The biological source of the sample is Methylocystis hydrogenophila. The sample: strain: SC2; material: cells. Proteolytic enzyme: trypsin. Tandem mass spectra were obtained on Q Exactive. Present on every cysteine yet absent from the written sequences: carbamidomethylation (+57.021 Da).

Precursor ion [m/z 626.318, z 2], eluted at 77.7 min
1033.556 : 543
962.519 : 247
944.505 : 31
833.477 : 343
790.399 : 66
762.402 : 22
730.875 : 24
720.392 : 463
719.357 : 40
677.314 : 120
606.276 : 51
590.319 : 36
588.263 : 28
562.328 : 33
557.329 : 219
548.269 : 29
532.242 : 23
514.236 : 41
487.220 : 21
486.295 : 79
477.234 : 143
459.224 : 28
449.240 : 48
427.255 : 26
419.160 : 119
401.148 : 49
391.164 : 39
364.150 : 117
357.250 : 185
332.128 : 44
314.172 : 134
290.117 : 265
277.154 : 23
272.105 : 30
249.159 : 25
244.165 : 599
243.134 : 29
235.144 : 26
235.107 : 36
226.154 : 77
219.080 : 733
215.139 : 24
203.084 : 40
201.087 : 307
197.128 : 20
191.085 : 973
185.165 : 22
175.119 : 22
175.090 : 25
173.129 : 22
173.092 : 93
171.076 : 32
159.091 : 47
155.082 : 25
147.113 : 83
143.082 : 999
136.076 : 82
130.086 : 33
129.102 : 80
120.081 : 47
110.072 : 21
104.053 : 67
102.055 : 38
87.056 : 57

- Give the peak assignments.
  147.113: y1 +K, 244.165: y2 +P, 357.250: y3 +L, 486.295: y4 +E, 557.329: y5 +A, 720.392: y6 +Y, 833.477: y7 +L, 962.519: y8 +E, 1033.556: y9 +A, 219.080: b2 +SM, 290.117: b3 +A, 419.160: b4 +E, 532.242: b5 +L, 129.102: y1-H2O, 130.086: y1-NH3, 226.154: y2-H2O, 944.505: y8-H2O, 272.105: b3-H2O, 401.148: b4-H2O, 514.236: b5-H2O, 191.085: a2, 391.164: a4, 173.092: internal AE-CO, 175.090: internal MA-CO, 201.087: internal AE, 203.084: internal MA, 215.139: internal EL-CO, 235.107: internal YA, 243.134: internal EL, 249.159: internal LY-CO, 277.154: internal LY, 314.172: internal AEL, 332.128: internal MAE, 364.150: internal YAE, 477.234: internal AELY, 102.055: imm E, 104.053: imm M, 136.076: imm Y

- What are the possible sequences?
  SMAELYAELPK (prob. 0.99)

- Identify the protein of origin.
  Phosphomannomutase/phosphoglucomutase (EHO51_05065, A0A3G8M3C4, Methylocystis rosea), residues 380 to 390 (not unique: other genes encoding it, 1).

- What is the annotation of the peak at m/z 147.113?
  m/z 147.113 is assigned as y1, that is, the last residue (K), charge 1+.

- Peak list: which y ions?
  y1, y2, y3, y4, y5, y6, y7, y8 and y9.

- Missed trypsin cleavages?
  No missed sites.